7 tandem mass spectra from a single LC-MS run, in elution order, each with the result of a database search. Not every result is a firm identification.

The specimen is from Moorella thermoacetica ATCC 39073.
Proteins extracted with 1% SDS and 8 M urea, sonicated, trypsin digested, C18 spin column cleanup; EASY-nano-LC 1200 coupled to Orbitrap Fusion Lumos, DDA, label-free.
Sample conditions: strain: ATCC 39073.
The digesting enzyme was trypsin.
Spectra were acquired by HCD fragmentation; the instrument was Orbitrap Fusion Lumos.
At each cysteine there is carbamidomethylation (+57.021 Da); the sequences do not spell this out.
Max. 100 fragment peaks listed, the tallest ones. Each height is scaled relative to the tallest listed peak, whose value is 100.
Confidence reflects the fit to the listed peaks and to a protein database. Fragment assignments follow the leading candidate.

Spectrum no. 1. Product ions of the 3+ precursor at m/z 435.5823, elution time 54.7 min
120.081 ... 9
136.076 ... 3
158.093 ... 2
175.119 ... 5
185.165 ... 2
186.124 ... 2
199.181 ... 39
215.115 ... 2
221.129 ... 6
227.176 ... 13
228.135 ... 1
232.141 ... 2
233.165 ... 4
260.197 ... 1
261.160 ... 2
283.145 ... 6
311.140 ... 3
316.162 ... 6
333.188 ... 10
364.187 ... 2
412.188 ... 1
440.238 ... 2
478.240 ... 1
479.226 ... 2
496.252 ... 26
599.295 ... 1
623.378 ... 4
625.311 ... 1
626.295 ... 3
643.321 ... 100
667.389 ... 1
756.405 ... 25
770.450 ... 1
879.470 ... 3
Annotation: y1 = 175.119, y5 = 667.389, y7 = 879.470, y7^2 = 440.238, y1-17 = 158.093, a2 = 185.165
Assignment: VLNVPDHIELR, 90%
Elemental formula: C58H97N17O17; Bond coverage: 3 of 10
Apparently also in the isolation window: ILFYTGR (2+), giving b2 = 227.176, y2 = 232.141, y3 = 333.188, y4 = 496.252, y5 = 643.321, y6 = 756.405

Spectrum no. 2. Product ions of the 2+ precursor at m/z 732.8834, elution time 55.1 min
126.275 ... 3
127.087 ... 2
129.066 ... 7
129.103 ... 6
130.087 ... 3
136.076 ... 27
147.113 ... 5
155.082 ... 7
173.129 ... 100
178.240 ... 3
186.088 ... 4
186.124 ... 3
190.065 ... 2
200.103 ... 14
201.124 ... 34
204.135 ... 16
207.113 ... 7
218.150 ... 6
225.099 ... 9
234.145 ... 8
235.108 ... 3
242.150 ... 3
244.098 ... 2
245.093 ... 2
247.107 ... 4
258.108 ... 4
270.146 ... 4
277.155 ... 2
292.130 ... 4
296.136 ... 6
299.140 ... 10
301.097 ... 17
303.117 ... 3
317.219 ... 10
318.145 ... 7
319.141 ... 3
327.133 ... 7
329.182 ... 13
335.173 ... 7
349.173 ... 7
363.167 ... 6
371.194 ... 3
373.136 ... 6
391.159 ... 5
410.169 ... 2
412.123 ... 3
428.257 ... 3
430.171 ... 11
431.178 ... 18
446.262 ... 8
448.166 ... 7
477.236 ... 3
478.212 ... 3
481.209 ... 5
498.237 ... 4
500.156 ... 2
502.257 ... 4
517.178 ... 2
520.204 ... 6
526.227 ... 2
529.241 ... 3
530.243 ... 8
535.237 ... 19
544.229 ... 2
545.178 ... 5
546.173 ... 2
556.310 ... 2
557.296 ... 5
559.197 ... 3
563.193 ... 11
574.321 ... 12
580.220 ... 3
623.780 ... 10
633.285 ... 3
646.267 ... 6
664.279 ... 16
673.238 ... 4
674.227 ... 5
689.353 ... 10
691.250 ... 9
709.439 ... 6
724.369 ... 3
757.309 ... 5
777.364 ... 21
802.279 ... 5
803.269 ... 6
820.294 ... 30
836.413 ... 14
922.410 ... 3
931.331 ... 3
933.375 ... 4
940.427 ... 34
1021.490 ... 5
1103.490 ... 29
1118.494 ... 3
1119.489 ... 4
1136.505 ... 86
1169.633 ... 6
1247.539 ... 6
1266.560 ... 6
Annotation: y1 = 147.113, y3 = 317.219, y11 = 1169.633, b2 = 225.099, b3 = 296.136, y1-18 = 129.103, y1-17 = 130.087, prec-17^2 = 724.369
Assignment: SHAPWAQEIAGGLK, 70%; alternatively SHAPWAQIEAGGLK, 10%
Apparently also in the isolation window: GAAYYYLEGEDSK (2+), giving b2 = 129.066, b3 = 200.103, y2 = 234.145, y3 = 349.173, b4 = 363.167, y4 = 478.212, b5 = 526.227, y5 = 535.237, y6 = 664.279, y7 = 777.364, y8 = 940.427, y9 = 1103.490, y10 = 1266.560

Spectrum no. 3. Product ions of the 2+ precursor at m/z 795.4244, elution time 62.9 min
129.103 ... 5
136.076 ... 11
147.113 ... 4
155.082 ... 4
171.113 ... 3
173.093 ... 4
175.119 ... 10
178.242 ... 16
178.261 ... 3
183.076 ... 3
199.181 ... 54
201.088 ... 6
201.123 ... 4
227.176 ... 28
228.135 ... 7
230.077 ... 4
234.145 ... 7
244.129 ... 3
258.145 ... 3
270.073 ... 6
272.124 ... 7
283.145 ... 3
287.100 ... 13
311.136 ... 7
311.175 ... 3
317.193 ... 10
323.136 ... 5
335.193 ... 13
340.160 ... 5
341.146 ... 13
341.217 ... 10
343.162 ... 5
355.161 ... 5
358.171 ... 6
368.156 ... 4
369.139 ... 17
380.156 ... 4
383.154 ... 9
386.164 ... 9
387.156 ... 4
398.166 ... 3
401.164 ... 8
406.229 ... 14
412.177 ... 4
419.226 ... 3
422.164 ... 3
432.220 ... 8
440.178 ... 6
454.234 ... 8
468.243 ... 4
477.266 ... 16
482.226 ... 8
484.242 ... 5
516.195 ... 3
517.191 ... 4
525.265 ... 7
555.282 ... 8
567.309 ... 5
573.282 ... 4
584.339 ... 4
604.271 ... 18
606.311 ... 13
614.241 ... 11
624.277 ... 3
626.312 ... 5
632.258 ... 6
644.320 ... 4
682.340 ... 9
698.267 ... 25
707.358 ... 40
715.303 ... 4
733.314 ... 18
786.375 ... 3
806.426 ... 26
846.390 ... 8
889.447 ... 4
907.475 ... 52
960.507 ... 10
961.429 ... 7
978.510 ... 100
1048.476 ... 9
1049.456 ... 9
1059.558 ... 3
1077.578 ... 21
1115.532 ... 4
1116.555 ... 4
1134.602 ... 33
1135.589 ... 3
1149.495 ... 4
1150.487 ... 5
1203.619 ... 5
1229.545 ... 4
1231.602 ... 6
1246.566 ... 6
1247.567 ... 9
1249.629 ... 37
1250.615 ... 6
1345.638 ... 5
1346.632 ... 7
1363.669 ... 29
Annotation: y1 = 147.113, y2 = 234.145, y3 = 335.193, y4 = 406.229, y5 = 477.266, y6 = 606.311, y7 = 707.358, y8 = 806.426, y9 = 907.475, y10 = 978.510, y11 = 1077.578, y12 = 1134.602, y13 = 1249.629, y14 = 1363.669, y14^2 = 682.340, b2 = 227.176, b3 = 341.217, y1-18 = 129.103, y10-18 = 960.507, a2 = 199.181, AT-18 internal = 155.082, VA internal = 171.113, AT internal = 173.093, EA-18 internal = 183.076, EA internal = 201.088, TV internal = 201.123, LN internal = 228.135, ND internal = 230.077, AAT internal = 244.129, DGV internal = 272.124, NDG internal = 287.100, LND internal = 343.162, NDGV internal = 386.164
Assignment: LLNDGVATVTEAATSK, 99%
Elemental formula: C67H116N18O26; Bond coverage: 14 of 15

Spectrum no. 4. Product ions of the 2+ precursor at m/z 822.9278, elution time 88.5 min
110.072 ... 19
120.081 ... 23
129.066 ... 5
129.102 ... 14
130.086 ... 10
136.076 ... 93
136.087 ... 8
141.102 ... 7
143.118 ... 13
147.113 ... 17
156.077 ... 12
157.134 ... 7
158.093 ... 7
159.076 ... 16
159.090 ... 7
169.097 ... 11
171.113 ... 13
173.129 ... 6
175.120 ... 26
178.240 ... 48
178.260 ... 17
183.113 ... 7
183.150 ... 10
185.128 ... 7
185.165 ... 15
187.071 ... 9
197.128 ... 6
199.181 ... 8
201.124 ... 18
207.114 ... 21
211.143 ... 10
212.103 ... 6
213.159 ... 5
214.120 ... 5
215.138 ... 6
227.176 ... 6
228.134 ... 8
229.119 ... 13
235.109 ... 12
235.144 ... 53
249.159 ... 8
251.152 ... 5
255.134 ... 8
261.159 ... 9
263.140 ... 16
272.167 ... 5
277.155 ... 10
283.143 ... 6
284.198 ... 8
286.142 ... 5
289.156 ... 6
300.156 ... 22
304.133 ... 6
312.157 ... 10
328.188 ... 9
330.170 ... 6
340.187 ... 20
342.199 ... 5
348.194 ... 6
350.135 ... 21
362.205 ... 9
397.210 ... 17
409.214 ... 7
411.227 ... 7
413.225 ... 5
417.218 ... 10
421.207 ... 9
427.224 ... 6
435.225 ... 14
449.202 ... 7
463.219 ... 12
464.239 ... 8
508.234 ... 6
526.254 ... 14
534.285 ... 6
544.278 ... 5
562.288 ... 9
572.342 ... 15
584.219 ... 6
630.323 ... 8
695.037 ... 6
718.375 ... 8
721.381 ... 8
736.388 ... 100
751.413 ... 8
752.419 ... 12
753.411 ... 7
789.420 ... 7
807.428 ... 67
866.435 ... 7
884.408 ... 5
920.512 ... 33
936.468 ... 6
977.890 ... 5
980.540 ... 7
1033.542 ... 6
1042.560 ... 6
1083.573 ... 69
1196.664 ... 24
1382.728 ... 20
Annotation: y1 = 147.113, y3 = 397.210, y4 = 526.254, y6 = 736.388, y7 = 807.428, y8 = 920.512, y9 = 1083.573, y10 = 1196.664, y12 = 1382.728, b2 = 263.140, b4 = 449.202, b5 = 562.288, y1-18 = 129.102, y1-17 = 130.086, y4-18 = 508.234, y6-18 = 718.375, y7-18 = 789.420, b5-18 = 544.278, a2 = 235.144, a4 = 421.207, AP-28 internal = 141.102, AI-28 internal = 157.134, DA-28 internal = 159.076, AP internal = 169.097, PL-28 internal = 183.150, AI internal = 185.128, DA internal = 187.071, PL internal = 211.143, IY-28 internal = 249.159, IY internal = 277.155, DAI internal = 300.156, LES-18 internal = 312.157, LES internal = 330.170, PLE internal = 340.187, AIY internal = 348.194, YDA internal = 350.135, APLE internal = 411.227, PLES internal = 427.224, YDAI internal = 463.219, immonium Y = 136.076
Assignment: VYDAIYIAPLESYK, 99%
Elemental formula: C79H117N15O23; Bond coverage: 9 of 13

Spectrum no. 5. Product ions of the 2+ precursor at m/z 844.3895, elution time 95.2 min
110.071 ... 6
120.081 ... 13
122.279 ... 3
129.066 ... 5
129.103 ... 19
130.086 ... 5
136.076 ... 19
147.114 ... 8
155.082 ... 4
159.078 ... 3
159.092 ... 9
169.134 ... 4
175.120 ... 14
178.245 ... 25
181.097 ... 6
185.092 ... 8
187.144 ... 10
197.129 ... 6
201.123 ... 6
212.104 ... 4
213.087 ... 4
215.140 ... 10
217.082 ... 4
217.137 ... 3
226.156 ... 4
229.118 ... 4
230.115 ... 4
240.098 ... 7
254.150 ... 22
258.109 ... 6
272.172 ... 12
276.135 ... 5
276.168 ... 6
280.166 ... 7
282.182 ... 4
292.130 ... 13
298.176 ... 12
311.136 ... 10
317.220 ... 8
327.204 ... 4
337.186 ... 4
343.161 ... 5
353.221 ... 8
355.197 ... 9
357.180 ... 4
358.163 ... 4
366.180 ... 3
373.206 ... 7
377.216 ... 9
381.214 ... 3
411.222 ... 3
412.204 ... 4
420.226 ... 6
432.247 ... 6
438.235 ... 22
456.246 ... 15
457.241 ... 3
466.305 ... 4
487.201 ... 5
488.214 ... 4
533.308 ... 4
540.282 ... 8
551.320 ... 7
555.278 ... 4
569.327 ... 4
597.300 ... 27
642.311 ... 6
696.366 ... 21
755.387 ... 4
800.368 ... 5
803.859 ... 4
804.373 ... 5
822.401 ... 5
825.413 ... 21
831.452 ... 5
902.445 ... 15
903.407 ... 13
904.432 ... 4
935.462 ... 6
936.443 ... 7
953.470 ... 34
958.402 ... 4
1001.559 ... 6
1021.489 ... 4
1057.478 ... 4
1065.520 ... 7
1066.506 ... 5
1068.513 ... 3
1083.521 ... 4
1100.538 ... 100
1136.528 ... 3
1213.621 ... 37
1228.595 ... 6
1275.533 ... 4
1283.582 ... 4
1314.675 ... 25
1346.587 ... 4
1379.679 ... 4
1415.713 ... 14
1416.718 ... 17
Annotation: y1 = 147.114, y5 = 555.278, y6 = 642.311, y7 = 755.387, y8 = 902.445, y9 = 1065.520, y10 = 1228.595, b2 = 258.109, y1-18 = 129.103, y1-17 = 130.086, b2-18 = 240.098, b3-18 = 311.136, a2 = 230.115, immonium F = 120.081, immonium Y = 136.076
Assignment: EQAMYYFLSGYTSK, 90%
Elemental formula: C78H110N16O24S; Bond coverage: 8 of 13
Apparently also in the isolation window: GTITTIFQEVGYTTR (2+), giving b2 = 159.078, y1 = 175.120, y2 = 276.168, b4 = 373.206, y3 = 377.216, y4 = 540.282, y5 = 597.300, y6 = 696.366, y7 = 825.413, y8 = 953.470, y9 = 1100.538, y10 = 1213.621, y11 = 1314.675, y12 = 1415.713

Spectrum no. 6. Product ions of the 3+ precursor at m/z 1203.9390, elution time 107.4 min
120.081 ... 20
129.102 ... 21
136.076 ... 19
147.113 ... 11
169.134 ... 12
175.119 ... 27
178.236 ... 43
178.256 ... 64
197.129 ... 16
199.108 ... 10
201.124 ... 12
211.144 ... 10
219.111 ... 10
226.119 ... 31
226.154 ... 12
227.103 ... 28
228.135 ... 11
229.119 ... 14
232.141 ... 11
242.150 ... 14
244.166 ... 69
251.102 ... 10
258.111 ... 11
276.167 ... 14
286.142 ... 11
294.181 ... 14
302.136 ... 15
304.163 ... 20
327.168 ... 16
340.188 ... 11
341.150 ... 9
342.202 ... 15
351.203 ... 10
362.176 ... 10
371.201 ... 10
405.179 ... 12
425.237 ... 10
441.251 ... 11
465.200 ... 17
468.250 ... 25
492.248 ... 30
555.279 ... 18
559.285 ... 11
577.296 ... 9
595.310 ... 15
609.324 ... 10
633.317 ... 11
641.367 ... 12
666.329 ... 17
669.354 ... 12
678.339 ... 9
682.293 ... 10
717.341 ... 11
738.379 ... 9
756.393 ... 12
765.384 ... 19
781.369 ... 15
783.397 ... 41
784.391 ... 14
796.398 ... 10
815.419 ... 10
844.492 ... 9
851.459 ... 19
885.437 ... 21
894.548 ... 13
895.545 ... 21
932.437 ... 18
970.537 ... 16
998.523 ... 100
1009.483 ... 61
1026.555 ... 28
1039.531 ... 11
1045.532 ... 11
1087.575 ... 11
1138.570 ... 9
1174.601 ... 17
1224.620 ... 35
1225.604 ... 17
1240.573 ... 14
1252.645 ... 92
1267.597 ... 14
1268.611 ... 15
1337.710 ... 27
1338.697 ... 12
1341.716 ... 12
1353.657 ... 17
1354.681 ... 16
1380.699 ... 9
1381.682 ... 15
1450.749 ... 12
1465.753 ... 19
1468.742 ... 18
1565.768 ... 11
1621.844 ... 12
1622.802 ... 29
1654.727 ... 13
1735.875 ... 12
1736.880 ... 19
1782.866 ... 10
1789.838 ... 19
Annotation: y1 = 147.113, y2 = 244.166, y10 = 1026.555, y12 = 1252.645, y13 = 1381.682, b4 = 441.251, b6 = 641.367, b7 = 756.393, b8 = 885.437, b9 = 998.523, b11 = 1224.620, b12 = 1337.710, b13 = 1465.753, y1-18 = 129.102, y2-18 = 226.154, y11-17 = 1138.570, y25-17^2 = 1354.681, b7-18 = 738.379, VAD internal = 286.142, PPV internal = 294.181, SVD internal = 302.136, ELP internal = 340.188, YSVD internal = 465.200, LQYS internal = 492.248, PATVAD internal = 555.279, PEPATV internal = 595.310, PPVTVD internal = 609.324, immonium F = 120.081, immonium Y = 136.076
Assignment: FPPVTVDELPELQYSVDVLSEPEPATVADLDPK, 90%
Elemental formula: C164H253N35O56; Bond coverage: 13 of 32

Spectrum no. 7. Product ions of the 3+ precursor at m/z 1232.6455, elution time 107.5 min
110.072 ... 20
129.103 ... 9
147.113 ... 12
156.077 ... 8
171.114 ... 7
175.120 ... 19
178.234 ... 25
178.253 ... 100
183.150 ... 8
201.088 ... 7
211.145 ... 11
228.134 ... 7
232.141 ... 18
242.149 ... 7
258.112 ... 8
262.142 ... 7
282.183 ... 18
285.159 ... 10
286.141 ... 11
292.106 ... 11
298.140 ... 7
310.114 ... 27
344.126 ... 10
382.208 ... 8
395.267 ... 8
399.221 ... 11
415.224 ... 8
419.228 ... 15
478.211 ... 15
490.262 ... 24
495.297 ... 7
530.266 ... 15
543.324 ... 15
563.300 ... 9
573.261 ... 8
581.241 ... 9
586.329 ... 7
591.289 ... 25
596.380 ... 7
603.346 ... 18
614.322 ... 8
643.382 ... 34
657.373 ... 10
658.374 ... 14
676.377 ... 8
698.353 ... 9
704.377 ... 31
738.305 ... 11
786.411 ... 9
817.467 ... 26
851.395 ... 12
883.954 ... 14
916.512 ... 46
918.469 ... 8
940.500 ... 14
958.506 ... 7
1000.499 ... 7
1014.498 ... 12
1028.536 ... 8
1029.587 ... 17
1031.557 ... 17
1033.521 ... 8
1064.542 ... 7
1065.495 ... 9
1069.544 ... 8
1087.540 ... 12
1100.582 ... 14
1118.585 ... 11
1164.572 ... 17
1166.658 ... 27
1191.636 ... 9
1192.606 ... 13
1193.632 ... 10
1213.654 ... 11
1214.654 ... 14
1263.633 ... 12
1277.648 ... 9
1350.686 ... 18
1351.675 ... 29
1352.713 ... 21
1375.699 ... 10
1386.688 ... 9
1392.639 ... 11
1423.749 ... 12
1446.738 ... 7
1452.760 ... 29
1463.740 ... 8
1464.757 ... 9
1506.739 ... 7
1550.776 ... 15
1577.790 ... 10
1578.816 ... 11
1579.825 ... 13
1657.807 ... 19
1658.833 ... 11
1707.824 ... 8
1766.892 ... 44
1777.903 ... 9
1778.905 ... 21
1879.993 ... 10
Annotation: y1 = 147.113, y4 = 419.228, y5 = 490.262, y6 = 603.346, y10 = 1029.587, y11 = 1166.658, y12 = 1352.713, y13 = 1423.749, y16 = 1766.892, y16^2 = 883.954, y17 = 1879.993, y17^2 = 940.500, y19^2 = 1033.521, b3 = 310.114, b5 = 478.211, b6 = 591.289, b7 = 704.377, b8 = 817.467, b9 = 916.512, b10 = 1031.557, b11 = 1118.585, b14 = 1375.699, y1-18 = 129.103, y6-17 = 586.329, b3-18 = 292.106, b11-18 = 1100.582, b12-18 = 1213.654, b33-18^2 = 1658.833, a7 = 676.377, GLA internal = 242.149, PAL internal = 282.183, PMD internal = 344.126, PALL internal = 395.267, PMDAWH internal = 738.305, immonium H = 110.072, b12-18 13C = 1214.654
Assignment: GDHPALLIVDSISGLAAADLPMDAWHIDVVIAGSQK, 99%
Elemental formula: C165H263N43O51S; Bond coverage: 20 of 35